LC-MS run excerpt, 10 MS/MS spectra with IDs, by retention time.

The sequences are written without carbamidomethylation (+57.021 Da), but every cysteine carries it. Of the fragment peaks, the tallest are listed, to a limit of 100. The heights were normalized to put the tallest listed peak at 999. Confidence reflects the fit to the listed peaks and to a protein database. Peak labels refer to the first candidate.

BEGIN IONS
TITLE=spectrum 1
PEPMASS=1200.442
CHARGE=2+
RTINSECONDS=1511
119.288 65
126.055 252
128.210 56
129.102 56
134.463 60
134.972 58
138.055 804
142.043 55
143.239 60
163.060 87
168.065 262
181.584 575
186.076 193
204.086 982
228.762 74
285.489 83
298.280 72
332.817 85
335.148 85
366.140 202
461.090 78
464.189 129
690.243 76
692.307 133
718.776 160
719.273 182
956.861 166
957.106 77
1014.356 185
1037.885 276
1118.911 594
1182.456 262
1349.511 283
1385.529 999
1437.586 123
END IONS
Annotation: 335.148 is y2+ +CR | 464.189 is y3+ +E | 692.307 is y5+ +ID | 719.273 is b6+ | 138.055 is oxonium HexNAc fragment | 168.065 is oxonium HexNAc-2H2O | 186.076 is oxonium HexNAc-H2O | 204.086 is oxonium HexNAc | 366.140 is oxonium HexHexNAc | 956.861 is Y4++ | 1037.885 is Y5++ | 1182.456 is Y0+ | 1385.529 is Y1+
Top candidate: N(HexNAc2Hex5)CTDIDECR with an M+1 precursor, probability 0.90
Backbone bonds with an ion: 3 of 8

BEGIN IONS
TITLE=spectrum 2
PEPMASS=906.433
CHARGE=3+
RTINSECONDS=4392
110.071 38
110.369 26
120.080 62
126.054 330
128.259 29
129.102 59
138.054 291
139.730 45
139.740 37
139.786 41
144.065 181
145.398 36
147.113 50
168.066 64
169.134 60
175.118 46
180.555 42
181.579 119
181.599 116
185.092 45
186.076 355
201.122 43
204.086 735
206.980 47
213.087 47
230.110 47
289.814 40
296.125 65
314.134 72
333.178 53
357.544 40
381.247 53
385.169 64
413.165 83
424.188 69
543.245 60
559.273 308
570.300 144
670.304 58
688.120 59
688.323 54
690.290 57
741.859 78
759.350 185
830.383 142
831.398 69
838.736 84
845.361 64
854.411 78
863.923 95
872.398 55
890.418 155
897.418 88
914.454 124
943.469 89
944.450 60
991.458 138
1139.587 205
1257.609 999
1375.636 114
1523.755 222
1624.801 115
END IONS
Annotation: 147.113 is y1+ +K | 333.178 is y3+ +AD | 559.273 is y5+ +PE | 688.323 is y6+ +E | 759.350 is y7+ +A | 830.383 is y8+ +A | 943.469 is y9+ +L | 1139.587 is y11+ +PV | 570.300 is y11++ | 1523.755 is y15+ | 1624.801 is y16+ +T | 690.290 is b7+ | 890.418 is b9+ +TV | 991.458 is b10+ +T | 1375.636 is b14+ | 129.102 is y1-H2O+ | 670.304 is y6-H2O+ | 213.087 is b2-H2O+ | 314.134 is b3-H2O+ | 543.245 is b6-H2O+ | 872.398 is b9-H2O+ | 138.054 is oxonium HexNAc fragment | 144.065 is oxonium HexNAc fragment | 168.066 is oxonium HexNAc-2H2O | 186.076 is oxonium HexNAc-H2O | 204.086 is oxonium HexNAc | 838.736 is Y0+++ | 1257.609 is Y0++ | 185.092 is internal PS | 201.122 is internal TV | 381.247 is internal APVL | 385.169 is internal PSEA | 413.165 is internal PEAD
Top candidate: TETGATETVTPSEAPVLAAEPEADK + O-linked sugar of composition HexNAc1 (+203.079 Da) (site open), probability 0.90

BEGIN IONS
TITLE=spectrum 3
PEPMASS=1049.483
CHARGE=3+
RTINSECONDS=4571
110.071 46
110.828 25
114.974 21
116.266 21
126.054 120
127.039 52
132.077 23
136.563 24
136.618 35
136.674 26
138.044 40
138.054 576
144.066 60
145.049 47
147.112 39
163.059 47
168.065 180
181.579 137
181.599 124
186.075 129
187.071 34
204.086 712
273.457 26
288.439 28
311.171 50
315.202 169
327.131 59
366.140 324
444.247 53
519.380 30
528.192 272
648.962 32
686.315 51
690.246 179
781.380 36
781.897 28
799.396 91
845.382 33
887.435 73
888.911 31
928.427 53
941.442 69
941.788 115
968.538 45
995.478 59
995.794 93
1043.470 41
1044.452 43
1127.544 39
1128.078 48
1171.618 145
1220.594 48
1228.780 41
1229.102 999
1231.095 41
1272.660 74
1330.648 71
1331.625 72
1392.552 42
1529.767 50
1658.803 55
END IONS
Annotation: 147.112 is y1+ +K | 315.202 is y3+ +PA | 444.247 is y4+ +E | 968.538 is y9+ | 187.071 is b2+ +AD | 686.315 is b7+ | 799.396 is b8+ +I | 928.427 is b9+ +E | 327.131 is b4-H2O+ | 781.380 is b8-H2O+ | 138.054 is oxonium HexNAc fragment | 144.066 is oxonium HexNAc fragment | 168.065 is oxonium HexNAc-2H2O | 186.075 is oxonium HexNAc-H2O | 204.086 is oxonium HexNAc | 366.140 is oxonium HexHexNAc | 528.192 is oxonium Hex2HexNAc | 887.435 is Y2+++ | 941.442 is Y3+++ | 995.478 is Y4+++ | 1127.544 is Y0++ | 1229.102 is Y1++ | 1330.648 is Y2++ | 311.171 is internal PVN
Top candidate: ADGTVNQIEGEATPVN(HexNAc2Hex3)LTEPAK, probability 0.90
Backbone bonds with an ion: 8 of 21; Taxon: Homo sapiens

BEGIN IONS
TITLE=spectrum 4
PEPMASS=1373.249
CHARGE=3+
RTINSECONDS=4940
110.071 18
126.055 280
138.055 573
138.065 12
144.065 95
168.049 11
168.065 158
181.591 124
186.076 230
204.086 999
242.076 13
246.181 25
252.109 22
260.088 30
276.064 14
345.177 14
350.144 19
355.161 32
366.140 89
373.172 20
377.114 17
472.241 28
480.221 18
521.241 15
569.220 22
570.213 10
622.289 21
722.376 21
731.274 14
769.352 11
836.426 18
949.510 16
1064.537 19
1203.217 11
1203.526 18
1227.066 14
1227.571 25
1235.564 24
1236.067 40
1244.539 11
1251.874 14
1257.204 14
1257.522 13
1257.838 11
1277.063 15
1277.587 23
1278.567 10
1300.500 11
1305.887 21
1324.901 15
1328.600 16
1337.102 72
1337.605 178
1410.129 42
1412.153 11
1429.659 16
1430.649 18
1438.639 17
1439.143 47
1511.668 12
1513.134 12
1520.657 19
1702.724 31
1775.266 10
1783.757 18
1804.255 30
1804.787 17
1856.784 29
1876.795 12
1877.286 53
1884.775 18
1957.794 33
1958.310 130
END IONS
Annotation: 246.181 is y2+ +VK | 521.241 is y4+ +CD | 622.289 is y5+ +T | 769.352 is y6+ +F | 260.088 is b3+ +DGS | 373.172 is b4+ +I | 472.241 is b5+ +V | 722.376 is b7+ +IH | 836.426 is b8+ +N | 949.510 is b9+ +L | 1064.537 is b10+ +D | 1429.659 is b13+ +YSD | 242.076 is b3-H2O+ | 355.161 is b4-H2O+ | 345.177 is a4+ | 138.055 is oxonium HexNAc fragment | 144.065 is oxonium HexNAc fragment | 168.065 is oxonium HexNAc-2H2O | 186.076 is oxonium HexNAc-H2O | 204.086 is oxonium HexNAc | 366.140 is oxonium HexHexNAc | 1235.564 is Y0++ | 1337.102 is Y1++ | 1410.129 is Y1+Fuc++ | 1438.639 is Y2++ | 1511.668 is Y2+Fuc++ | 252.109 is internal HN | 276.064 is internal CD | 377.114 is internal TCD | 480.221 is internal HNLD | 110.071 is imm. H | 1236.067 is Y0++ isotope | 1337.605 is Y1++ isotope | 1439.143 is Y2++ isotope
Top candidate: DGSIVIHNLDYSDN(HexNAc5Hex3Fuc1)GTFTCDVK, probability 0.90
Backbone bonds with an ion: 12 of 21; Taxon: Homo sapiens

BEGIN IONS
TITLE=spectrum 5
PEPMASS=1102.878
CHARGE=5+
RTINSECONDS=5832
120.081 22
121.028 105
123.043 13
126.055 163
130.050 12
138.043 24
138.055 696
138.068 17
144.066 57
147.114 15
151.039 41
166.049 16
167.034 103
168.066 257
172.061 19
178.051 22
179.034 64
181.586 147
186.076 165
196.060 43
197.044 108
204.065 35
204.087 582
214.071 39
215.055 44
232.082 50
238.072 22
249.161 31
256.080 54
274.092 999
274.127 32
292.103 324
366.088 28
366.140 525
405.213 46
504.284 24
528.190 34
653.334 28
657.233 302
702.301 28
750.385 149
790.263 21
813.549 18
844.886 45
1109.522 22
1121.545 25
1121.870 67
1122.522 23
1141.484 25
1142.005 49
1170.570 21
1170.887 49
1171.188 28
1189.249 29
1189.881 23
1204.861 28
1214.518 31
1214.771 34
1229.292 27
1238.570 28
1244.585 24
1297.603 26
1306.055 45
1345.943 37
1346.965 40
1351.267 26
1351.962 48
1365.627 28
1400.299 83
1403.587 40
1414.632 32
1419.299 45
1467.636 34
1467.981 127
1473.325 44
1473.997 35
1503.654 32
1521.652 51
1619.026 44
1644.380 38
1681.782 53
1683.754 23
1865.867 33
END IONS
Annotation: 147.114 is y1+ +K | 653.334 is y6+ | 750.385 is y7+ +P | 1403.587 is y13+ | 702.301 is y13++ | 844.886 is y16++ +SVV | 405.213 is b3+ +YIQ | 504.284 is b4+ +V | 249.161 is a2+ | 138.055 is oxonium HexNAc fragment | 144.066 is oxonium HexNAc fragment | 168.066 is oxonium HexNAc-2H2O | 186.076 is oxonium HexNAc-H2O | 204.087 is oxonium HexNAc | 366.140 is oxonium HexHexNAc | 528.190 is oxonium Hex2HexNAc | 1121.545 is Y1+++ | 1189.249 is Y2+++ | 1351.267 is Y5+++ | 1681.782 is Y1++ | 120.081 is imm. F
Top candidate: YIQVVYLHNNNISVVGSSDFCPPGHNTK, glycosylated (about 2351 Da of glycan, composition uncertain), probability 0.90

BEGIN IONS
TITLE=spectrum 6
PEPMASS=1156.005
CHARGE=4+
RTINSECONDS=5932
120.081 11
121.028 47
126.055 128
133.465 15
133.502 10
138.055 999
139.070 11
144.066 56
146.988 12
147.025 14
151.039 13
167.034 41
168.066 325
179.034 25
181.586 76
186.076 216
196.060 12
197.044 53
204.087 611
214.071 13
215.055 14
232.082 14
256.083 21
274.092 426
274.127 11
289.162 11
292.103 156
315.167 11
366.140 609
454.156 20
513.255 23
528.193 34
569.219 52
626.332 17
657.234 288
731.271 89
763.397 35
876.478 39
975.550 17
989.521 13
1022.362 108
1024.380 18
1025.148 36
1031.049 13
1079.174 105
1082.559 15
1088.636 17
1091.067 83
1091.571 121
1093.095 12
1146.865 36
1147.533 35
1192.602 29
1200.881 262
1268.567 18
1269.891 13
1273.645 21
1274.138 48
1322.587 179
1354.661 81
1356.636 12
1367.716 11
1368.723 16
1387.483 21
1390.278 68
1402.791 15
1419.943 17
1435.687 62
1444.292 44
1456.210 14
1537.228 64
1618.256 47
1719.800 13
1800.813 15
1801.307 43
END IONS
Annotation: 289.162 is y2+ +NR | 513.255 is y4+ +SH | 626.332 is y5+ +L | 763.397 is y6+ +H | 876.478 is y7+ +L | 975.550 is y8+ +V | 1088.636 is y9+ +L | 1402.791 is y12+ +SNL | 138.055 is oxonium HexNAc fragment | 144.066 is oxonium HexNAc fragment | 168.066 is oxonium HexNAc-2H2O | 186.076 is oxonium HexNAc-H2O | 204.087 is oxonium HexNAc | 274.092 is oxonium NeuAc-H2O | 292.103 is oxonium NeuAc | 366.140 is oxonium HexHexNAc | 528.193 is oxonium Hex2HexNAc | 657.234 is oxonium HexHexNAcNeuAc | 1091.067 is Y1++ | 1273.645 is Y3++ | 1354.661 is Y4++ | 1435.687 is Y5++ | 315.167 is internal NIS | 120.081 is imm. F | 1091.571 is Y1++ isotope | 1274.138 is Y3++ isotope
Top candidate: NSFNISNLLVLHLSHNR, glycosylated (about 2642 Da of glycan, composition uncertain), taking the precursor as the M+1 isotope peak, probability 0.90

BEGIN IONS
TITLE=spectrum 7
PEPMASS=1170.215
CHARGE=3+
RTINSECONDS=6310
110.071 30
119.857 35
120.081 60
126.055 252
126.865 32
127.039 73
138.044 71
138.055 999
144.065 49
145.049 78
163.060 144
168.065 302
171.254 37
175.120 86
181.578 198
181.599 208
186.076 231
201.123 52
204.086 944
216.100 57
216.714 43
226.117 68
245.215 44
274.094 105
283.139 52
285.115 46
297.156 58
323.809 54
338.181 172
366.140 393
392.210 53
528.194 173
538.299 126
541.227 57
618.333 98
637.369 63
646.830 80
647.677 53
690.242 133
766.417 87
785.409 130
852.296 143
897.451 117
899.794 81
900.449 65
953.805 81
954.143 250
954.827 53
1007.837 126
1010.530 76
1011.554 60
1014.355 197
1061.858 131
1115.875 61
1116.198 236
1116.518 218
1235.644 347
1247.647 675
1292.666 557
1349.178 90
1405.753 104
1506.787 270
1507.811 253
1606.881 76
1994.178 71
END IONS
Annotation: 175.120 is y1+ +R | 338.181 is y2+ +Y | 538.299 is y4+ +TV | 637.369 is y5+ +V | 766.417 is y6+ +E | 897.451 is y7+ +M | 1010.530 is y8+ +L | 1235.644 is y10+ +PQ | 618.333 is y10++ | 1292.666 is y11+ +G | 646.830 is y11++ | 1405.753 is y12+ +L | 1506.787 is y13+ +T | 785.409 is b8+ | 1507.811 is b15-H2O+ | 138.055 is oxonium HexNAc fragment | 144.065 is oxonium HexNAc fragment | 168.065 is oxonium HexNAc-2H2O | 186.076 is oxonium HexNAc-H2O | 204.086 is oxonium HexNAc | 366.140 is oxonium HexHexNAc | 528.194 is oxonium Hex2HexNAc | 899.794 is Y2+++ | 953.805 is Y3+++ | 1007.837 is Y4+++ | 1061.858 is Y5+++ | 1247.647 is Y1++ | 1349.178 is Y2++ | 201.123 is internal VT | 226.117 is internal PQ | 283.139 is internal GPQ | 954.143 is Y3+++ isotope
Top candidate: VSVNTAN(HexNAc2Hex5)VTLGPQLMEVTVYR with an M+1 precursor, probability 0.90
Backbone bonds with an ion: 11 of 20; Taxon: Homo sapiens

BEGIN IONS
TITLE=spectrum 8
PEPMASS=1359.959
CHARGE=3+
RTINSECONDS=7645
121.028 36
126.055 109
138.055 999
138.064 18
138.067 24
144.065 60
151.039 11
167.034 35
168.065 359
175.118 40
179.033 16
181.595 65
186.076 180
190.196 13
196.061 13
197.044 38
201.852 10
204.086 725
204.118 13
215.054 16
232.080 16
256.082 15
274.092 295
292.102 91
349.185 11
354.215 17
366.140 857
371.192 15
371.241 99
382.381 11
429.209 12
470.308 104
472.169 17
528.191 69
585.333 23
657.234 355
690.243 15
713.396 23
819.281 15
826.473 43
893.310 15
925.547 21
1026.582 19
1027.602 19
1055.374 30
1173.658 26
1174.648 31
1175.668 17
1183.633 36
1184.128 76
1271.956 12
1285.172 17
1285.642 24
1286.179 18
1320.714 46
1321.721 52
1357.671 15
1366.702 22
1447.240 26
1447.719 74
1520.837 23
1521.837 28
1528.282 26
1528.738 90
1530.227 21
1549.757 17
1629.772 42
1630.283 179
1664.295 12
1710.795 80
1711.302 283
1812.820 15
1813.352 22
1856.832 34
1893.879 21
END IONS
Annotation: 175.118 is y1+ +R | 371.241 is y3+ +PV | 470.308 is y4+ +V | 585.333 is y5+ +D | 713.396 is y6+ +Q | 826.473 is y7+ +L | 925.547 is y8+ +V | 1026.582 is y9+ +T | 1173.658 is y10+ +F | 1320.714 is y11+ +F | 1520.837 is y13+ +SL | 429.209 is b4+ | 354.215 is y3-NH3+ | 138.055 is oxonium HexNAc fragment | 144.065 is oxonium HexNAc fragment | 168.065 is oxonium HexNAc-2H2O | 186.076 is oxonium HexNAc-H2O | 204.086 is oxonium HexNAc | 274.092 is oxonium NeuAc-H2O | 292.102 is oxonium NeuAc | 366.140 is oxonium HexHexNAc | 528.191 is oxonium Hex2HexNAc | 657.234 is oxonium HexHexNAcNeuAc | 1183.633 is Y1++ | 1285.172 is Y2++ | 1447.240 is Y4++ | 1184.128 is Y1++ isotope | 1321.721 is y11+ isotope | 1521.837 is y13+ isotope
Top candidate: VSN(HexNAc4Hex5NeuAc1)QTLSLFFTVLQDVPVR with an M+1 precursor, probability 0.90
Backbone bonds with an ion: 12 of 18; Taxon: Homo sapiens

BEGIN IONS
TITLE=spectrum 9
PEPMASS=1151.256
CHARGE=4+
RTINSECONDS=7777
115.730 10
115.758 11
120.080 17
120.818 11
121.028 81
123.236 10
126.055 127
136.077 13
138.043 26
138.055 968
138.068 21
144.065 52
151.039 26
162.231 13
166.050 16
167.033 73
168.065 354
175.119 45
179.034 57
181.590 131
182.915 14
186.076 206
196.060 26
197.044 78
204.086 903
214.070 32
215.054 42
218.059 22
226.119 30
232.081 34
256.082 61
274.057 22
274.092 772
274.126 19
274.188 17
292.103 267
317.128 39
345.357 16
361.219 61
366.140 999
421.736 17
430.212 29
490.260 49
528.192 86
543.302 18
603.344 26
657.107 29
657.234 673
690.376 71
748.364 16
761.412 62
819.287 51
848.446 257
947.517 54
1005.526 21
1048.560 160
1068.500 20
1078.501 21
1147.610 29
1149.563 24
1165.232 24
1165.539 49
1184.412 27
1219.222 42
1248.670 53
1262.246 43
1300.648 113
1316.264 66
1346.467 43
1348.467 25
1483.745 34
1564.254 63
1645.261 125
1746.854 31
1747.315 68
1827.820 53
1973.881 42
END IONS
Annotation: 175.119 is y1+ +R | 274.188 is y2+ +V | 361.219 is y3+ +S | 490.260 is y4+ +E | 603.344 is y5+ +L | 690.376 is y6+ +S | 761.412 is y7+ +A | 848.446 is y8+ +S | 947.517 is y9+ +V | 1048.560 is y10+ +T | 1248.670 is y12+ +TV | 218.059 is b2+ +GC | 317.128 is b3+ +V | 430.212 is b4+ +L | 543.302 is b5+ +L | 1149.563 is b10+ | 138.055 is oxonium HexNAc fragment | 144.065 is oxonium HexNAc fragment | 168.065 is oxonium HexNAc-2H2O | 186.076 is oxonium HexNAc-H2O | 204.086 is oxonium HexNAc | 274.092 is oxonium NeuAc-H2O | 292.103 is oxonium NeuAc | 366.140 is oxonium HexHexNAc | 528.192 is oxonium Hex2HexNAc | 657.234 is oxonium HexHexNAcNeuAc | 1300.648 is Y1++ | 1564.254 is Y4++ | 1645.261 is Y5++ | 136.077 is imm. Y
Top candidate: GCVLLSYLN(HexNAc4Hex5NeuAc2)ETVTVSASLESVR, probability 0.90
Backbone bonds with an ion: 15 of 21; Taxon: Homo sapiens

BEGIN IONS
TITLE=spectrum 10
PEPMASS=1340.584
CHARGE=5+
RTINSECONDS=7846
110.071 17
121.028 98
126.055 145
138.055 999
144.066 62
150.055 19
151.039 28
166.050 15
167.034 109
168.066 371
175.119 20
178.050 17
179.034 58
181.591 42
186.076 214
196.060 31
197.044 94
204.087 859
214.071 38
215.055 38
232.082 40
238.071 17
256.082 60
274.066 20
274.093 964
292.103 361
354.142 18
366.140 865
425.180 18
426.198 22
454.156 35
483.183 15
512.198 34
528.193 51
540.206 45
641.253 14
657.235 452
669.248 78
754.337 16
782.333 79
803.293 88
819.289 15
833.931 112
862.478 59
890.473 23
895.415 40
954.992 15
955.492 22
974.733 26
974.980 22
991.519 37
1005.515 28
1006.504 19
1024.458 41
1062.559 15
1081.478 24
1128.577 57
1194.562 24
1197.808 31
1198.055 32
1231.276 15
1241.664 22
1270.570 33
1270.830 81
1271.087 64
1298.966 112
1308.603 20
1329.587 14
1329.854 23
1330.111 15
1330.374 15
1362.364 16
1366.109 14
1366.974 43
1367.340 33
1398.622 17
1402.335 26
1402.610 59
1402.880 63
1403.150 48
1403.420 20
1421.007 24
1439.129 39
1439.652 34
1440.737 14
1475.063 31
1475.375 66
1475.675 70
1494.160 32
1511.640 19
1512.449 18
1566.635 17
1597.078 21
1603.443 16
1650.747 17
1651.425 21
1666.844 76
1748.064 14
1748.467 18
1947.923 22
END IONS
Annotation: 175.119 is y1+ +R | 862.478 is y7+ | 991.519 is y8+ +E | 1128.577 is y9+ +H | 1241.664 is y10+ +I | 1666.844 is y14+ | 833.931 is y14++ | 890.473 is y15++ +I | 954.992 is y16++ +E | 1005.515 is y17++ +T | 425.180 is b4+ | 540.206 is b5+ +D | 669.248 is b6+ +E | 782.333 is b7+ +I | 895.415 is b8+ +L | 1024.458 is b9+ +E | 1081.478 is b10+ +G | 1194.562 is b11+ +L | 1308.603 is b12+ +N | 641.253 is a6+ | 754.337 is a7+ | 138.055 is oxonium HexNAc fragment | 144.066 is oxonium HexNAc fragment | 168.066 is oxonium HexNAc-2H2O | 186.076 is oxonium HexNAc-H2O | 204.087 is oxonium HexNAc | 274.093 is oxonium NeuAc-H2O | 292.103 is oxonium NeuAc | 366.140 is oxonium HexHexNAc | 512.198 is oxonium HexHexNAcFuc | 528.193 is oxonium Hex2HexNAc | 657.235 is oxonium HexHexNAcNeuAc | 1231.276 is Y0+++ | 1298.966 is Y1+++ | 354.142 is internal DTH | 426.198 is internal PEAQ | 483.183 is internal THDE | 110.071 is imm. H | 955.492 is y16++ isotope
Top candidate: ADTHDEILEGLNFN(HexNAc5Hex6Fuc1NeuAc3)LTEIPEAQIHEGFQELLR, probability 0.90
Backbone bonds with an ion: 18 of 31; Taxon: Homo sapiens

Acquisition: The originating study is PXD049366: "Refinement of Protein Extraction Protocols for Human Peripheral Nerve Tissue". Taxonomy: Homo sapiens. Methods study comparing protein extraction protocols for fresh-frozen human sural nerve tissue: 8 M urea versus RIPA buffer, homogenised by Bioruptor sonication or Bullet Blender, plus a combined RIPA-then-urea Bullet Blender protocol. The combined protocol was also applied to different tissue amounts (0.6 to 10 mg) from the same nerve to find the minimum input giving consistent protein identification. Sample conditions: material: sural nerve tissue, fresh frozen; extract: RIPA buffer, Bullet Blender. Protein digestion was performed with trypsin. Fragmentation was carried out by HCD, with Orbitrap Eclipse as the instrument.